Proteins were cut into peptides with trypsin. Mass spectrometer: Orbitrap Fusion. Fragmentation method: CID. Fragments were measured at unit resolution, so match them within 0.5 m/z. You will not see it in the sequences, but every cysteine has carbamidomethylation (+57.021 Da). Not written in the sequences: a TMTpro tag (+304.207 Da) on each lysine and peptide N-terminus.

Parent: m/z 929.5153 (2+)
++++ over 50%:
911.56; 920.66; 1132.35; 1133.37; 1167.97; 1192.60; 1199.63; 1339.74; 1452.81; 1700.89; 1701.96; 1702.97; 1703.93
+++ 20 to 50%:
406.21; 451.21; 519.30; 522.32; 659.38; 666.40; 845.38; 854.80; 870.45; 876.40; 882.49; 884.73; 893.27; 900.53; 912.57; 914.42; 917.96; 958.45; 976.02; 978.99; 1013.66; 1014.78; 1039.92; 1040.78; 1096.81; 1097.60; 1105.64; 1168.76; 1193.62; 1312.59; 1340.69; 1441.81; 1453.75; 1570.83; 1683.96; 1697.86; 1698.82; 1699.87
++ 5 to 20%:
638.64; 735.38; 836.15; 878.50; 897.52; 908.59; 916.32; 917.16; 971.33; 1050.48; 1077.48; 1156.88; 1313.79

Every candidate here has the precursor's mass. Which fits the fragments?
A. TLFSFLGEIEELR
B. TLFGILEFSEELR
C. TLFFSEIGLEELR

A, namely TLFSFLGEIEELR.

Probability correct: 0.99
Explained peaks: 659.38 is y5, 845.38 is y7, 958.45 is y8, 1105.64 is y9, 1192.60 is y10, 1339.74 is y11, 1452.81 is y12, 406.21 is b1, 519.30 is b2, 666.40 is b3, 900.53 is b5, 1013.66 is b6, 1199.63 is b8, 1312.59 is b9, 1441.81 is b10, 1570.83 is b11, 1683.96 is b12, 735.38 is b4-18, 882.49 is b5-18, 920.66 is precursor-18^2, 1193.62 is y10 isotope, 1313.79 is b9 isotope, 1340.69 is y11 isotope, 1453.75 is y12 isotope